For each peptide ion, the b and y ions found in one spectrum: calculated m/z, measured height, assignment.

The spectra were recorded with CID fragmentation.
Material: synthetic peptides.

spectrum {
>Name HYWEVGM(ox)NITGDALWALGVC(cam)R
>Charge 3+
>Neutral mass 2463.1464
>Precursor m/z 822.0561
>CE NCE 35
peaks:
244.108; 1 b3++
246.123; 1 y4++
301.130; 2 b2
308.629; 1 b4++
335.150; 11 y2
338.184; 1 y6++
358.164; 1 b5++
431.224; 9 y7++
434.218; 19 y3
460.192; 3 b7++
487.766; 2 y8++
491.239; 100 y4
517.213; 1 b8++
523.284; 2 y9++
573.755; 6 b9++
604.324; 35 y5
609.308; 6 y11++
616.251; 11 b4
624.279; 7 b10++
652.790; 2 b11++
659.832; 5 y12++
675.361; 35 y6
715.320; 8 b5
716.374; 4 y13++
745.822; 18 b13++
772.341; 7 b6
773.396; 6 y14++
802.364; 36 b14++
861.440; 42 y7
875.424; 5 y16++
895.404; 40 b15++
919.377; 8 b7
924.958; 55 y17++
930.922; 73 b16++
974.524; 12 y8
989.480; 16 y18++
1015.975; 46 b18++
1033.420; 4 b8
1045.561; 6 y9
1082.519; 8 y19++
1146.504; 13 b9
1160.588; 5 y10
1164.051; 2 y20++
1217.609; 3 y11
1247.551; 1 b10
1304.573; 1 b11
1318.657; 3 y12
1419.600; 2 b12
1431.741; 1 y13
1490.637; 1 b13
1603.721; 1 b14
}

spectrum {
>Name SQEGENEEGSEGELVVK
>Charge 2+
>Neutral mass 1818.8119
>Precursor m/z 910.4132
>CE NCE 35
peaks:
345.140; 29 b3
345.250; 29 y3
402.162; 3 b4
458.334; 31 y4
459.251; 3 y9++
531.205; 13 b5
587.376; 7 y5
588.293; 2 y11++
644.398; 58 y6
645.247; 21 b6
645.315; 21 y12++
709.836; 1 y13++
738.347; 6 y14++
773.440; 31 y7
774.290; 32 b7
802.868; 75 y15++
860.472; 29 y8
866.897; 7 y16++
903.333; 2 b8
917.494; 64 y9
960.354; 5 b9
1046.536; 100 y10
1047.386; 43 b10
1175.579; 50 y11
1176.429; 34 b11
1233.450; 3 b12
1289.622; 68 y12
1362.493; 14 b13
1418.665; 12 y13
1475.577; 65 b14
1475.686; 65 y14
1574.645; 29 b15
1604.729; 22 y15
1673.714; 24 b16
}

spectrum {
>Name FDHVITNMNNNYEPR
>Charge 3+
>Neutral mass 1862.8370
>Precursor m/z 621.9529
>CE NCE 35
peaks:
175.119; 1 y1
200.584; 1 b3++
201.111; 1 y3++
250.119; 1 b4++
263.103; 2 b2
272.172; 100 y2
282.642; 2 y4++
339.664; 6 y5++
357.184; 2 b6++
396.685; 13 y6++
400.162; 7 b3
401.214; 73 y3
414.206; 7 b7++
453.707; 20 y7++
479.726; 17 b8++
499.230; 19 b4
536.748; 23 b9++
564.278; 95 y4
576.249; 26 y9++
593.769; 42 b10++
612.314; 51 b5
650.791; 61 b11++
678.321; 52 y5
683.314; 10 y11++
713.362; 18 b6
732.322; 64 b12++
732.849; 64 y12++
792.363; 51 y6
796.844; 89 b13++
801.378; 7 y13++
827.405; 29 b7
845.370; 8 b14++
858.892; 8 y14++
906.406; 36 y7
958.445; 29 b8
1037.447; 3 y8
1072.488; 11 b9
1151.490; 1 y9
1186.531; 3 b10
1252.537; 1 y10
1300.574; 1 b11
1463.637; 1 b12
}

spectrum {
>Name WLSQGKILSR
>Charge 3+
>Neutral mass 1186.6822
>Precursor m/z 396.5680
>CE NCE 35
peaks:
131.579; 1 y2++
175.119; 2 y1
188.121; 1 y3++
244.663; 6 y4++
262.151; 11 y2
300.171; 10 b2
308.711; 1 y5++
337.221; 2 y6++
375.235; 13 y3
387.203; 2 b3
401.251; 2 y7++
407.235; 1 b7++
444.767; 100 y8++
463.777; 1 b8++
488.319; 10 y4
501.309; 55 y9++
507.293; 1 b9++
515.261; 2 b4
572.283; 1 b5
616.414; 1 y5
673.436; 1 y6
700.378; 1 b6
801.494; 1 y7
813.462; 1 b7
888.526; 1 y8
926.546; 1 b8
}